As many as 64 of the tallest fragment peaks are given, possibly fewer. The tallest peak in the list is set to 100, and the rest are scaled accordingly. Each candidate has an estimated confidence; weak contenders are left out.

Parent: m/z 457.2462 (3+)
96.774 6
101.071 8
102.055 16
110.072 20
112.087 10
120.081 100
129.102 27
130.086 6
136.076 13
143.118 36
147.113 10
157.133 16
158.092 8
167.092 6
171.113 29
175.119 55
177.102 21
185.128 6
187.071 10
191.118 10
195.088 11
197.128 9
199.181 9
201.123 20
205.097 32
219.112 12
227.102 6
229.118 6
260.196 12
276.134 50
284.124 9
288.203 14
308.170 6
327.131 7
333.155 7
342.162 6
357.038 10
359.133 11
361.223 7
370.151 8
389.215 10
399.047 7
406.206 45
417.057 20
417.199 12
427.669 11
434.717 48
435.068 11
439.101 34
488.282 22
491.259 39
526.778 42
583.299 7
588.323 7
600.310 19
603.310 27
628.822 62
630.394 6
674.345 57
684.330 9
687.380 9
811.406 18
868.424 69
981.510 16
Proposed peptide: IGFAIGHADVVDR 99%
PTMs: none
Theoretical neutral mass: 1368.7150 Da
Share of listed intensity explained: 72%
Backbone bonds with an ion: 11 of 12
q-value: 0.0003
Measured neutral mass: 1368.717 Da
Interpreted peaks:
110.07  imm(H)
112.09  imm(R-NH3)
120.08  imm(F)
143.12  a2
157.13  AI-CO internal
158.09  y1-NH3
167.09  GH-CO internal
171.11  b2
175.12  y1
177.10  GF-CO internal
185.13  AI internal
187.07  AD internal
191.12  FA-CO internal
195.09  GH internal
205.10  GF internal
219.11  FA internal
276.13  GFA internal
308.17  IGH internal
361.22  a4
389.22  b4
406.21  y7(2+)
434.72  y8(2+)
488.28  y4
491.26  b10(2+)
526.78  y10(2+)
600.31  y11(2+)
603.31  y5
628.82  y12(2+)
674.35  y6
811.41  y7
868.42  y8
981.51  b10

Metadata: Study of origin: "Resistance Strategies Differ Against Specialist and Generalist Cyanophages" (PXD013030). Recorded for this sample: organism: Synechococcus; treatment: cyanophage infection. Digestion: trypsin. Data were collected with HCD fragmentation on Q Exactive.